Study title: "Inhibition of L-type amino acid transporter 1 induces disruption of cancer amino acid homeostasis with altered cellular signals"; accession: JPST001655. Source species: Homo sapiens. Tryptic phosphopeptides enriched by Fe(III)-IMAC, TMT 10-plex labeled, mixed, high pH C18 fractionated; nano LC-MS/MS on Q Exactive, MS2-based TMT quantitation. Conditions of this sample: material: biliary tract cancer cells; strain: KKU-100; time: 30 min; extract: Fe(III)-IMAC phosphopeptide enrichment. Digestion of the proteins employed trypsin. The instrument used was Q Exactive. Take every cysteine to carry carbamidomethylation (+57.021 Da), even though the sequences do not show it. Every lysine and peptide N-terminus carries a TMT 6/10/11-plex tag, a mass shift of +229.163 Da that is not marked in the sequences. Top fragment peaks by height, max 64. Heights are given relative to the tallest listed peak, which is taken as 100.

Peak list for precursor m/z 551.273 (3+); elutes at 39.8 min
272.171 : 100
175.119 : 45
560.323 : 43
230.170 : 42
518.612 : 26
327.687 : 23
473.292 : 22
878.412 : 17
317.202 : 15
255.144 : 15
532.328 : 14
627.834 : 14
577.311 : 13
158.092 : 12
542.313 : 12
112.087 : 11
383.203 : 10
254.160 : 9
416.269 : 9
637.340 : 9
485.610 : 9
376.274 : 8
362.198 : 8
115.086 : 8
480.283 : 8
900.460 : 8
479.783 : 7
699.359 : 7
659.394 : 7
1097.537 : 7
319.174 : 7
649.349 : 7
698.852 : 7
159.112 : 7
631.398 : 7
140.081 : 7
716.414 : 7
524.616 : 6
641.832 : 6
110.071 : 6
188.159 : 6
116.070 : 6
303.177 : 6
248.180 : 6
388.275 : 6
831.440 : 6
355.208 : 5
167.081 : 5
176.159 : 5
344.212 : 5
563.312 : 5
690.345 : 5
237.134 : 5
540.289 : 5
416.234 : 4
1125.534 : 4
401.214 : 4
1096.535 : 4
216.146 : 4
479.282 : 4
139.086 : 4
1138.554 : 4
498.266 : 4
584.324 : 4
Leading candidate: SVGSVGDS(ph)PREPR
Assignment confidence: very high
PTMs: phosphorylation on S8
Calculated monoisotopic mass: 1650.7930 Da
Intensity explained: 70%
Cleavages seen: 11 of 12
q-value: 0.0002
Source protein: Zinc finger CCCH domain-containing protein 3 (ZC3H3, Q8IXZ2)
Position in protein: 204-216
Peak identities: immonium R-17 112.087, y(1)-17 158.092, y(1) 175.119, tag ion 230.170, y(2)-18 254.160, y(2)-17 255.144, y(2) 272.171, b(1) 317.202, y(5)-17(2+) 319.174, y(5)(2+) 327.687, y(6)-98(2+) 362.198, y(3)-18 383.203, a(2) 388.275, y(3) 401.214, b(2) 416.269, b(3) 473.292, parent-98(3+) 518.612, a(4) 532.328, y(4)-17 540.289, b(4)-18 542.313, b(4) 560.323, b(10)-98(2+) 577.311, a(5) 631.398, y(5)-17 637.340, b(11)-98(2+) 641.832, b(5) 659.394, b(6) 716.414, b(7) 831.440, b(8)-98 900.460, y(11)-98 1138.554